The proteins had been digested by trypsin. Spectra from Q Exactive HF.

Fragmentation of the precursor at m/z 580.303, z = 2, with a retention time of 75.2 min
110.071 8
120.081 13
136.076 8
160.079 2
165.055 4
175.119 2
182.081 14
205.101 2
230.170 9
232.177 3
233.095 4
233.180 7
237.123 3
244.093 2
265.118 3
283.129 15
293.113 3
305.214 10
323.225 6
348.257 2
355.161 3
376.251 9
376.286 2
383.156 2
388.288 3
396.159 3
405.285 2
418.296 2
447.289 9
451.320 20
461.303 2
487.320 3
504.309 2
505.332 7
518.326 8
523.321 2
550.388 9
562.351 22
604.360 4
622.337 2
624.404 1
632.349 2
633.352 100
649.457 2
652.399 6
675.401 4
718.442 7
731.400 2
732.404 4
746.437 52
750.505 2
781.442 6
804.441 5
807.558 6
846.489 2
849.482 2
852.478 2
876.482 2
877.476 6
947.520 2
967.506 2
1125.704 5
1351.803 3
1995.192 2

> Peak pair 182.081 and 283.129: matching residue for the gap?
The spacing of 101.048 matches threonine (T), whose residue mass is 101.048.

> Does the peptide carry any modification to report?
Yes, it carries a TMTpro tag on the N-terminus.

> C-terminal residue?
Tyrosine, written Y.

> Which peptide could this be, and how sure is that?
[TMTpro]-AAADLMTY
Confidence: 99%

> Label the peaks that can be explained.
136.076 is imm. Y, 182.081 is y1, 205.101 is int MT-CO, 233.095 is int MT, 265.118 is y2-H2O, 283.129 is y2, 305.214 is whole tag, 348.257 is a1, 376.251 is b1, 396.159 is y3-H2O, 447.289 is b2, 518.326 is b3, 633.352 is b4, 718.442 is a5, 746.437 is b5, 849.482 is a6, 877.476 is b6

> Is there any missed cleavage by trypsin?
Zero missed sites.

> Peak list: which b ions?
b1, b2, b3, b4, b5 and b6.